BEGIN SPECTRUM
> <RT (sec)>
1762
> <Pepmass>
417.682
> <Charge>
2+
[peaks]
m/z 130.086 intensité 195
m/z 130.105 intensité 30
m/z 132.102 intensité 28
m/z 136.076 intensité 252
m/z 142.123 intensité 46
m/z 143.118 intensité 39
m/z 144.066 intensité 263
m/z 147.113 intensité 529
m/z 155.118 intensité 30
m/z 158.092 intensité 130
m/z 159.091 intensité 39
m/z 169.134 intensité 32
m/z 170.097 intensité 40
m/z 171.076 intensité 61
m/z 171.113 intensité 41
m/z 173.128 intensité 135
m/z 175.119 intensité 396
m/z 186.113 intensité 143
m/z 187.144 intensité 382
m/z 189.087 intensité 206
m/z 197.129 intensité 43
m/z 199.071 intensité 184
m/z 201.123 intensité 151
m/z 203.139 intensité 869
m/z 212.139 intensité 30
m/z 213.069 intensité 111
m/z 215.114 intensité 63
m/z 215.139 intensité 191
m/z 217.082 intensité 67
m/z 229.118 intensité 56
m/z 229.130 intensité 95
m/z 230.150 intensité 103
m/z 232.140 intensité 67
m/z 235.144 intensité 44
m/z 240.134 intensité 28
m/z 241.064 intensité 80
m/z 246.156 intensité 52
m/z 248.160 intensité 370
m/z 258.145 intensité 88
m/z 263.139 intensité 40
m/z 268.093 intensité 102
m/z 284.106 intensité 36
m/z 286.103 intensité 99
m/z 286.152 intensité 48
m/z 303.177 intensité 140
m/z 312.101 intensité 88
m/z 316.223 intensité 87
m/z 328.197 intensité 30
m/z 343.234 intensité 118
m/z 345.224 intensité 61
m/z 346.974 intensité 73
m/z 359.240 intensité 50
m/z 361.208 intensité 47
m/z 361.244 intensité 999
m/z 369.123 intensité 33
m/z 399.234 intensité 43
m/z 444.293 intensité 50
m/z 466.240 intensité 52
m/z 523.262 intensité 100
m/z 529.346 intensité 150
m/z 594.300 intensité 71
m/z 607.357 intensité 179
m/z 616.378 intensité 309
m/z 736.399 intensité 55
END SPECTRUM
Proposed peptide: C(+39.99)PAGYAGR (75%)
Marked peaks: y1 = 175.119, imm Y = 136.076, y3 = 303.177, y1-NH3 = 158.092, a2 = 213.069, y5 = 523.262, b3 = 312.101, b2 = 241.064, y6 = 594.300, y2 = 232.140, y2-NH3 = 215.114, y4 = 466.240, y3-NH3 = 286.152, a3 = 284.106, b4 = 369.123

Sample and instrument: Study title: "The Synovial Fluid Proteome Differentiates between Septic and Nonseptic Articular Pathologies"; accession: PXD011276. Species sampled: Equus caballus. Protease used: trypsin. Which instrument? Q Exactive.